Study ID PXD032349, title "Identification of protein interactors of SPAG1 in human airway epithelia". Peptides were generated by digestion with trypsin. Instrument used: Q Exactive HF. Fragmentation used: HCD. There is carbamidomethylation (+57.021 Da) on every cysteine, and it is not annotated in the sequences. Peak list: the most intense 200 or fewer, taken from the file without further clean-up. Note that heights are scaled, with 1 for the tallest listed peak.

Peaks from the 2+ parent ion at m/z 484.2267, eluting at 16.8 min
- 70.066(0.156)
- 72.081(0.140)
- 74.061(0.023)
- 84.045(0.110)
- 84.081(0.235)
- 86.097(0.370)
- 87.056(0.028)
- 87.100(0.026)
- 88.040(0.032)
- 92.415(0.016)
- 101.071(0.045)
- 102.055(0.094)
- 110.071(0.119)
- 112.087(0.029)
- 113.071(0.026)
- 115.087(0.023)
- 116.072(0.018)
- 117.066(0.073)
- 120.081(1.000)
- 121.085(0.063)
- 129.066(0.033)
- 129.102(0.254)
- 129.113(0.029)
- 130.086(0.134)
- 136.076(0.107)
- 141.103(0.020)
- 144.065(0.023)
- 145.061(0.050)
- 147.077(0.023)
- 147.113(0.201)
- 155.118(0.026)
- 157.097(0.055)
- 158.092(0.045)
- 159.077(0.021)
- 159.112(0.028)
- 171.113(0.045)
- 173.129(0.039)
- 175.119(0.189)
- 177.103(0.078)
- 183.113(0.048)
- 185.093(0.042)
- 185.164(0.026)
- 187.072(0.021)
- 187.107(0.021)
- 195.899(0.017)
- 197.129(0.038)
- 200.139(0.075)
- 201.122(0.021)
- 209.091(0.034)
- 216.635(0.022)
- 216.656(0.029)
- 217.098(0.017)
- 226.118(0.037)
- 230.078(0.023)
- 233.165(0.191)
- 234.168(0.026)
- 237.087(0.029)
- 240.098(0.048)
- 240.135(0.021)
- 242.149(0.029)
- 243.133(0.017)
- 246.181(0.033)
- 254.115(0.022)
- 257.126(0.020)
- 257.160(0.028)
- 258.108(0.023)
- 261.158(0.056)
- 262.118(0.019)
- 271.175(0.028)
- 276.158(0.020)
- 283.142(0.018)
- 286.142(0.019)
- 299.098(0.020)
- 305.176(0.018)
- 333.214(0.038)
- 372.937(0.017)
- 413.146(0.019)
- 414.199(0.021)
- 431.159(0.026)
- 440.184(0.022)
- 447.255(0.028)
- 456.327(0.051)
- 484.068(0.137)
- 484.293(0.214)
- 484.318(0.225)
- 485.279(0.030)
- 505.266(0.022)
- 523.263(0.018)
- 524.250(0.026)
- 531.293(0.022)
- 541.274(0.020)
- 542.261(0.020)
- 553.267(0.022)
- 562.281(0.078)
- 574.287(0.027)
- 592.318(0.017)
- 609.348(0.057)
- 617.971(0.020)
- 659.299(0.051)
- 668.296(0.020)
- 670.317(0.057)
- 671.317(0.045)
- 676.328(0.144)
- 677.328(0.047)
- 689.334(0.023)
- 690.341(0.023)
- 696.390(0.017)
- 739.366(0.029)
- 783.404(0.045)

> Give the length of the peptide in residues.
Number of residues: 9.

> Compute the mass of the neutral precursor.
Taking the proton mass 1.00728 off the m/z and then multiplying by 2 gives 966.439 Da.

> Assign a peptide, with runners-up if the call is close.
SGFNDNSVK
Confidence: 99%
Other contenders: nothing close

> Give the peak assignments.
Imm-V 72.08
Imm-K-NH3 84.08
Imm-N 87.06
Imm-D 88.04
a2 117.07
Imm-F 120.08
Imm-F isotope 121.09
y1-H2O 129.10
y1-NH3 130.09
b2 145.06
y1 147.11
y2 246.18
y3 333.21
y4 447.26
y5 562.28
y6-NH3 659.30
y6 676.33
y6 isotope 677.33

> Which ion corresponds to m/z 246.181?
At m/z 246.181 the ion is y2, which denotes the last 2 residues (VK), charge 1+.

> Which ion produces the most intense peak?
m/z 120.081: Imm-F, the immonium ion of phenylalanine.